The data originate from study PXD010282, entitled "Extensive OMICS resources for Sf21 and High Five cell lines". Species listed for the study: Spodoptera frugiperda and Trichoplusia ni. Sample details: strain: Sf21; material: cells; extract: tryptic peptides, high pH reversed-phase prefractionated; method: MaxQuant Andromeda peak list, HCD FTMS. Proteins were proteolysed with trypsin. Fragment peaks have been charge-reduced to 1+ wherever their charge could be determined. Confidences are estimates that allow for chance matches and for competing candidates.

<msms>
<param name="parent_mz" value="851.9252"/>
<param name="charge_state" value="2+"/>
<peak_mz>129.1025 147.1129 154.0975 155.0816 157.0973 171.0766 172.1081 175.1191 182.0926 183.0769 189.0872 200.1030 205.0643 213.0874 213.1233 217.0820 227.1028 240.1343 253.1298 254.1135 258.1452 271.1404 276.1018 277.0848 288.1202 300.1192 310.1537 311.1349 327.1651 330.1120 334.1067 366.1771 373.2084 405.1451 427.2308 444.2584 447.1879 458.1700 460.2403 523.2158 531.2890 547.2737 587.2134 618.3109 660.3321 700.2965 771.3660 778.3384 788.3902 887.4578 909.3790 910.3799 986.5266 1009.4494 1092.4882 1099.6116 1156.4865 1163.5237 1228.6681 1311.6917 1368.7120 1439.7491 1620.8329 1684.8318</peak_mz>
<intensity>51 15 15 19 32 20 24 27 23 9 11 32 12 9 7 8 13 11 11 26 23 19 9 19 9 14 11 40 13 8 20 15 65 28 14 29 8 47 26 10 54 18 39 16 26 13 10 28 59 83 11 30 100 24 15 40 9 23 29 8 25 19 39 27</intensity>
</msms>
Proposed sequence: QAAGM[Oxidation]EIVVQESPTAR
P(correct): 0.99
Theoretical neutral mass: 1701.8356 Da | Precursor error: +0.2 ppm | Backbone bonds with an ion: 10 of 15 | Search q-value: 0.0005 | Neutral mass: 1701.836 Da | Order taken from the database: Q1-A2, G4-E6, P13-A15
Annotation: y1 175.1191, y4 444.2584, y5 531.2890, y6 660.3321, y7 788.3902, y8 887.4578, y9 986.5266, y10 1099.6116, b2 200.1030, b3 271.1404, y4-NH3 427.2308, y7-NH3 771.3660, y12-CH4SO 1311.6917, y13-CH4SO 1368.7120, y14-CH4SO 1439.7491, b2-H2O 182.0926, b2-NH3 183.0769, b3-H2O 253.1298, b3-NH3 254.1135, b4-H2O 310.1537, b4-NH3 311.1349, b5-NH3 458.1700, b6-NH3 587.2134, b7-NH3 700.2965, a2 172.1081, internal-ES-CO 189.0872, internal-GM[Oxidation] 205.0643, internal-ES 217.0820, internal-AGM[Oxidation] 276.1018, internal-M[Oxidation]E 277.0848, internal-GM[Oxidation]E 334.1067, internal-AGM[Oxidation]E 405.1451, internal-GM[Oxidation]EI 447.1879